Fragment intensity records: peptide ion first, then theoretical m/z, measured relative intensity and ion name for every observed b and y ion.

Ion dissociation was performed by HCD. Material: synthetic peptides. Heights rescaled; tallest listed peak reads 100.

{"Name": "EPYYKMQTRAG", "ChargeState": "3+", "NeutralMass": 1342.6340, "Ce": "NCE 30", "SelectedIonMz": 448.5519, "m_z": [147.076,303.178,332.166,396.213,404.225,477.745,532.284,559.277,607.803,663.324,791.419,954.483], "rel_int": [1,6,3,86,40,78,56,62,3,100,34,6], "ion": ["y2","y3","y6(2+)","y7(2+)","y4","y8(2+)","y5","y9(2+)","y10(2+)","y6","y7","y8"]}

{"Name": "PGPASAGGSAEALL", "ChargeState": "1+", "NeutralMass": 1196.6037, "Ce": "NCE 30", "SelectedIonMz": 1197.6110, "m_z": [155.081,323.171,410.203,481.241,538.262,595.283,682.315,753.353,882.395,953.432,1043.537,1066.516], "rel_int": [12,71,21,33,13,21,40,41,91,100,32,80], "ion": ["b2","b4","b5","b6","b7","b8","b9","b10","b11","b12","y12","b13"]}

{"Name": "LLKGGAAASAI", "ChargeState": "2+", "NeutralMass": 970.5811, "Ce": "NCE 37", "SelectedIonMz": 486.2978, "m_z": [132.102,203.139,227.175,290.171,306.197,469.313,540.350,611.388,682.425,745.420,769.457,840.494,858.504], "rel_int": [100,44,13,3,7,2,21,46,28,12,16,6,2], "ion": ["y1","y2","b2","y3","b7(2+)","b5","b6","b7","b8","y9","b9","b10","y10"]}

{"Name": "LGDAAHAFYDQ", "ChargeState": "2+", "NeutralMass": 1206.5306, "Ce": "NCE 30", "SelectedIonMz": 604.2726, "m_z": [147.076,171.113,262.103,283.140,286.140,357.177,392.193,425.167,428.214,531.238,565.273,636.310,780.331,783.378,851.368,946.442,1037.432,1061.469,1094.454], "rel_int": [74,34,16,5,22,6,4,4,4,48,29,45,4,79,5,47,4,100,9], "ion": ["y1","b2","y2","b6(2+)","b3","b4","b8(2+)","y3","b5","b10(2+)","b6","b7","y6","b8","y7","b9","y9","b10","y10"]}

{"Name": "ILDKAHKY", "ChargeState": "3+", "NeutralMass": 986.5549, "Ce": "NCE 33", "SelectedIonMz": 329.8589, "m_z": [182.081,227.175,259.640,310.176,323.687,381.201,437.743,447.235,518.272,646.367,761.394], "rel_int": [45,3,2,100,33,42,25,78,61,43,58], "ion": ["y1","b2","y4(2+)","y2","y5(2+)","y6(2+)","y7(2+)","y3","y4","y5","y6"]}